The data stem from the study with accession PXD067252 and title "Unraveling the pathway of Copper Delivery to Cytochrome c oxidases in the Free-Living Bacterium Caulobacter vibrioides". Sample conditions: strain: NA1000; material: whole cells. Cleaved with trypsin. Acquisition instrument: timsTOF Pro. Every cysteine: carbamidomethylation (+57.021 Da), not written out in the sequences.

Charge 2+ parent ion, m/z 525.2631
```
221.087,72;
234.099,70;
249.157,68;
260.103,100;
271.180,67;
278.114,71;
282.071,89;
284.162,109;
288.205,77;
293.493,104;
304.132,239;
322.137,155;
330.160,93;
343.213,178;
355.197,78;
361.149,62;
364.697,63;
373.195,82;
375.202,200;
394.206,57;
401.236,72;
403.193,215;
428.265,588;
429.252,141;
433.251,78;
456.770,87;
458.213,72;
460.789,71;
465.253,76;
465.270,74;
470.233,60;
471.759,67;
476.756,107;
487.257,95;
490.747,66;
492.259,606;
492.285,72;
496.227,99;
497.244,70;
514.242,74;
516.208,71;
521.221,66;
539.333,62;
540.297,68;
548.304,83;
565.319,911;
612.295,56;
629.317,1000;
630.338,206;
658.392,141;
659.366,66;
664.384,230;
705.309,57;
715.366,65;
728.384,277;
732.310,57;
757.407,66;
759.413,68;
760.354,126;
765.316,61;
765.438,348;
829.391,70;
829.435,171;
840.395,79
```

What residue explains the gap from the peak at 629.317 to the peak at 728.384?
The residue mass of valine (V) is 99.068, which matches the gap of 99.067.

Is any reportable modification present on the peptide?
Modified: yes (oxidation on M7).

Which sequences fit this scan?
GYTVHGM[Oxidation]LR (confidence 99%)

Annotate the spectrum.
271.18 → y2-NH3+
288.21 → y2+
304.13 → b3-H2O+
322.14 → b3+
364.70 → y6++
403.19 → b4-H2O+
492.26 → y4+
565.32 → y5-CH4SO+
612.30 → y5-NH3+
629.32 → y5+
664.38 → y6-CH4SO+
728.38 → y6+
765.44 → y7-CH4SO+
829.44 → y7+

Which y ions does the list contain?
y2, y4, y5, y6 and y7.

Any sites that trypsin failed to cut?
None were missed.

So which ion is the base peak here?
m/z 629.317 represents y5+, namely the last 5 residues (HGMLR), charge 1+.

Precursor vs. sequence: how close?
The m/z should be 525.2635 in theory, so the error is -0.7 ppm.